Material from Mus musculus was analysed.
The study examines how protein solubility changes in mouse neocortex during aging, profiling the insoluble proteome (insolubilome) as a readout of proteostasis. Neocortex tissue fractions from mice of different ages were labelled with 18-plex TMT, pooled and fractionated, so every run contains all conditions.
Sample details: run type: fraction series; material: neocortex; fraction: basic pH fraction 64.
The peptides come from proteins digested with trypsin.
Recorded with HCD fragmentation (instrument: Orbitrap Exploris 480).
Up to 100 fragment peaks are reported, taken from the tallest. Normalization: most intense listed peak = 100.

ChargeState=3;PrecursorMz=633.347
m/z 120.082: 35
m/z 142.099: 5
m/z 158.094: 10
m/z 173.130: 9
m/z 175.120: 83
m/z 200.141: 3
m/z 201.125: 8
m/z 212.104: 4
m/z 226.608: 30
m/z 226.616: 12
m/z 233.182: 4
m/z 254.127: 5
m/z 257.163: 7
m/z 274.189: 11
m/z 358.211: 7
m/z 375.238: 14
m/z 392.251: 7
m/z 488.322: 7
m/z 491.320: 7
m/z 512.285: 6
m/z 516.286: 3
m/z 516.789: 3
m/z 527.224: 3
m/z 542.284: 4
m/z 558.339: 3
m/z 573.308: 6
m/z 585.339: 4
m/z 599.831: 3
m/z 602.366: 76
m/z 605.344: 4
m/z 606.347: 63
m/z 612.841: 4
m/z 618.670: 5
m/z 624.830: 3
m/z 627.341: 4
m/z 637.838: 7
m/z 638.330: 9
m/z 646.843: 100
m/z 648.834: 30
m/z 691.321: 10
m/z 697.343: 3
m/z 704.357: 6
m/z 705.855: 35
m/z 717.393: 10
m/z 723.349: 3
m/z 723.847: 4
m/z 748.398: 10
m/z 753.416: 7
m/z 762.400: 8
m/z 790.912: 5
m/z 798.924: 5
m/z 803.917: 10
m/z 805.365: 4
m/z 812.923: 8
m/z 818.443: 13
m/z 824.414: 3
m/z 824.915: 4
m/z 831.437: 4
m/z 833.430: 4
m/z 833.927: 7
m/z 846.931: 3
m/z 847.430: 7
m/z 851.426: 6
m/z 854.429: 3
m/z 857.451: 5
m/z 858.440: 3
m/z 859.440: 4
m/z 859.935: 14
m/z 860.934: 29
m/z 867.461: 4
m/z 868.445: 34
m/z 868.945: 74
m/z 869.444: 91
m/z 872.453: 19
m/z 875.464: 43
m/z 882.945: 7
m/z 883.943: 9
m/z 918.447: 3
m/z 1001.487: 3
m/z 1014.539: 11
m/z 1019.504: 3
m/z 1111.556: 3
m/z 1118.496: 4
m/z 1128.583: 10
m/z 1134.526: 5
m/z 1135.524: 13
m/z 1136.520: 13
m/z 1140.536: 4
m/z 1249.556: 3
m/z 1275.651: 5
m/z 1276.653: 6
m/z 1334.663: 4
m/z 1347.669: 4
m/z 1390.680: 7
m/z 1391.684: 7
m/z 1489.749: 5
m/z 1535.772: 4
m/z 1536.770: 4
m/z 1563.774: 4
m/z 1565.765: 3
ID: (+304.21)-SVDFNRGTDNITVR
P(correct): 0.99
PTMs: a TMTpro tag on the N-terminus; Molecular formula: C74[13C]7H133N23[15N]2O27; Calculated mass: 1896.9978 Da; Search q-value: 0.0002; Taxon: Mus musculus; Order taken from the database: none
Peaks accounted for: 175.12 y1, 274.19 y2, 375.24 y3, 488.32 y4, 602.37 y5, 717.39 y6, 818.44 y7, 875.46 y8, 516.29 y9^2, 573.31 y10^2, 646.84 y11^2, 704.36 y12^2, 392.25 b1, 491.32 b2, 606.35 b3, 753.42 b4, 867.46 b5, 512.29 b6^2, 648.83 b9^2, 705.86 b10^2, 762.40 b11^2, 812.92 b12^2, 158.09 y1-NH3, 257.16 y2-NH3, 358.21 y3-NH3, 585.34 y5-NH3, 857.45 y8-H2O, 858.44 y8-NH3, 1014.54 y9-NH3, 1128.58 y10-NH3, 1275.65 y11-NH3, 637.84 y11-H2O^2, 638.33 y11-NH3^2, 1390.68 y12-NH3, 1489.75 y13-NH3, 697.34 b10-NH3^2, 803.92 b12-H2O^2, 627.34 parent-H2O^3, 173.13 TV-CO internal, 201.13 TV internal, 120.08 imm F, 516.79 y9^2 13C, 1276.65 y11-NH3 13C, 1391.68 y12-NH3 13C